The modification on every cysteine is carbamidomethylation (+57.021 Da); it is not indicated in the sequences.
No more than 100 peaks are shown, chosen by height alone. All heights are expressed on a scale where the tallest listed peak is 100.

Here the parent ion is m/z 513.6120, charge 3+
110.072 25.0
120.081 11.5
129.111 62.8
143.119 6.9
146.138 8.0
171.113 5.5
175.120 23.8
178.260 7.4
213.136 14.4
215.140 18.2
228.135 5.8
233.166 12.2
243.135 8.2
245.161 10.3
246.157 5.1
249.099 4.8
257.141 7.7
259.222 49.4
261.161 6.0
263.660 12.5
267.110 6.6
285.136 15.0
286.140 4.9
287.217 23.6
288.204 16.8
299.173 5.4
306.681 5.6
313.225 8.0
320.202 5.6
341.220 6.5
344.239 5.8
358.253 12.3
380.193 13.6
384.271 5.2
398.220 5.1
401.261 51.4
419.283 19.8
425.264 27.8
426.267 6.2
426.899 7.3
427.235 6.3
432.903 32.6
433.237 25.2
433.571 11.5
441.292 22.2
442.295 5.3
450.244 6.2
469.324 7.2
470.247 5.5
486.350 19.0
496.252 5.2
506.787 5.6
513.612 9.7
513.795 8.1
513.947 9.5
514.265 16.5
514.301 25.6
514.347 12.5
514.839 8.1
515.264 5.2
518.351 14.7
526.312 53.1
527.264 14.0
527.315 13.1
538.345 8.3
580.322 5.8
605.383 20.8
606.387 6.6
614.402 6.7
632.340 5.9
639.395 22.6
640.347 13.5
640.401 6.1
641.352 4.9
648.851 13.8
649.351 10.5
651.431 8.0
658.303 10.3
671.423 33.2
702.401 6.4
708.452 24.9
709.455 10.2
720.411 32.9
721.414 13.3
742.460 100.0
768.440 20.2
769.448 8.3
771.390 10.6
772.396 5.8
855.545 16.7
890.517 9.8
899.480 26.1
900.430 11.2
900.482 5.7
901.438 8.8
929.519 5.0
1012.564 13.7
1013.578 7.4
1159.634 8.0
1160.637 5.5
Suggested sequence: LEHFIMELTHLR, probability 99%
Modifications: none
Mass error: +4.3 ppm
Matched intensity: 40%
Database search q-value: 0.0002
Protein match: ATP synthase epsilon chain (atpC, Q2K3H1)
Protein positions: 118-129
Organism: Rhizobium etli
Residues the ladder does not order: L1-E2
Fragment assignments: 175.120 is y1; 288.204 is y2; 425.264 is y3; 213.136 is y3^2+; 526.312 is y4; 263.660 is y4^2+; 639.395 is y5; 320.202 is y5^2+; 768.440 is y6; 899.480 is y7; 450.244 is y7^2+; 1012.564 is y8; 506.787 is y8^2+; 1159.634 is y9; 580.322 is y9^2+; 648.851 is y10^2+; 432.903 is y10^3+; 243.135 is b2; 380.193 is b3; 527.264 is b4; 640.347 is b5; 771.390 is b6; 900.430 is b7; 215.140 is a2; 513.612 is parent^3+; 398.220 is HFI internal; 110.072 is immonium H; 120.081 is immonium F; 426.267 is y3 isotope; 433.237 is y10^3+ isotope; 433.571 is y10^3+ 2nd isotope; 513.947 is parent^3+ isotope; 527.315 is y4 isotope; 640.401 is y5 isotope; 641.352 is b5 isotope; 649.351 is y10^2+ isotope; 769.448 is y6 isotope; 772.396 is b6 isotope; 900.482 is y7 isotope; 901.438 is b7 isotope; 1160.637 is y9 isotope

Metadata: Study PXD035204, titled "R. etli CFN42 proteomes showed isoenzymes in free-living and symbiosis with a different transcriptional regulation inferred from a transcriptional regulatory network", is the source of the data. Origin (species): Rhizobium etli CFN 42. Sample details: strain: CFN42; material: bacteroids from root nodules; setting: symbiosis with Phaseolus vulgaris; time: 18 days post-inoculation. The peptides result from digestion with trypsin. Instrument: LTQ, HCD.